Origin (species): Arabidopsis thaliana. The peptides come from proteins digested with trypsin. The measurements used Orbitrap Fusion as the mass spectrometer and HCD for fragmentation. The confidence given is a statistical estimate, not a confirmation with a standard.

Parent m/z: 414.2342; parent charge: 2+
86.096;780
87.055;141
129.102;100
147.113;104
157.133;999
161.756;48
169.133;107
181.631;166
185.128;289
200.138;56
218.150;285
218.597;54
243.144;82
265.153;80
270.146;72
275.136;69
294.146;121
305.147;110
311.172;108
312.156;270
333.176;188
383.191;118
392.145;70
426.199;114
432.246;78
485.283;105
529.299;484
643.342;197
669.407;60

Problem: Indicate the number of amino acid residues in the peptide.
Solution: Peptide length = 8 residues.

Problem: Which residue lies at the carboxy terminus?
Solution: The residue is lysine (K).

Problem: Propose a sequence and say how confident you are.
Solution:
1. ALNPVDAK - 99%

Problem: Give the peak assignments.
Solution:
| m/z | ion |
|---|---|
| 147.113 | y1 |
| 218.150 | y2 |
| 333.176 | y3 |
| 432.246 | y4 |
| 529.299 | y5 |
| 265.153 | y5^2 |
| 643.342 | y6 |
| 185.128 | b2 |
| 129.102 | y1-H2O |
| 200.138 | y2-H2O |
| 157.133 | a2 |
| 311.172 | internal NPV |
| 312.156 | internal PVD |
| 383.191 | internal PVDA |
| 426.199 | internal NPVD |
| 86.096 | immonium L/I |
| 87.055 | immonium N |

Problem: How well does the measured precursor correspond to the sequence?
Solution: The computed m/z is 414.2347; the error is therefore -1.2 ppm.

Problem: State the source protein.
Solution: NADPH-dependent alkenal/one oxidoreductase, chloroplastic (AOR, Q9ZUC1), residues 116 to 123.

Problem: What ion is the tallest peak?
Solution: mz=157.133; ion=a2; description=the first 2 residues (AL), charge 1+, minus CO